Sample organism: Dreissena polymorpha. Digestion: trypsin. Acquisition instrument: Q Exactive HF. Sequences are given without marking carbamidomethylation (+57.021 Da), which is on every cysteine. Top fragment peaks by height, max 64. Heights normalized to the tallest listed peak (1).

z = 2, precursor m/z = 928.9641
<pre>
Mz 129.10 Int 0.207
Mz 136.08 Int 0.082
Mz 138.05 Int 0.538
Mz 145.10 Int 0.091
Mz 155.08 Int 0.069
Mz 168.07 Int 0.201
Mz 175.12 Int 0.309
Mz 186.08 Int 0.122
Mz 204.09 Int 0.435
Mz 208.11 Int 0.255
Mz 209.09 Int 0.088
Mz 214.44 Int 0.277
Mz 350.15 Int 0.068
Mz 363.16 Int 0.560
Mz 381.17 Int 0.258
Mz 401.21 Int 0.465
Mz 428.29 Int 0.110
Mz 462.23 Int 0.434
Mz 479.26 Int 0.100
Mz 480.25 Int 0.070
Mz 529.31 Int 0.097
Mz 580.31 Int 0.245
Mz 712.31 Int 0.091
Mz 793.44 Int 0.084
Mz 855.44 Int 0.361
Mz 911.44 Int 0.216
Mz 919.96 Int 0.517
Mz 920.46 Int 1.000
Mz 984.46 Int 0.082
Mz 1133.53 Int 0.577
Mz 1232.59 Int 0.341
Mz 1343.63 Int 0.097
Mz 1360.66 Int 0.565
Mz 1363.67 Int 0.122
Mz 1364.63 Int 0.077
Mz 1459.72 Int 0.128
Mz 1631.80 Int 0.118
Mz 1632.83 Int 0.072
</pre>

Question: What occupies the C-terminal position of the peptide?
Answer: Arginine, R.

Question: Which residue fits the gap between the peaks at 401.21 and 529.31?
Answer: gap=128.10; residue=lysine (K); residue mass=128.09

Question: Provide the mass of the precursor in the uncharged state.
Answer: Neutral mass: 1855.914 Da; formula: (m/z − 1.00728) × 2.

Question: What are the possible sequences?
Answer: QPATVQVYDYYKPER
Estimated probability: 0.99

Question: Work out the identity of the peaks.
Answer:
175.12: y1
401.21: y3
529.31: y4
855.44: y6
1133.53: y8
1232.59: y9
1360.66: y10
1459.72: y11
1631.80: y13
1343.63: y10-NH3
208.11: b2-H2O
209.09: b2-NH3
381.17: b4-NH3
479.26: b5-H2O
480.25: b5-NH3
984.46: b9-H2O
919.96: prec-H2O++
920.46: prec-NH3++
136.08: immonium Y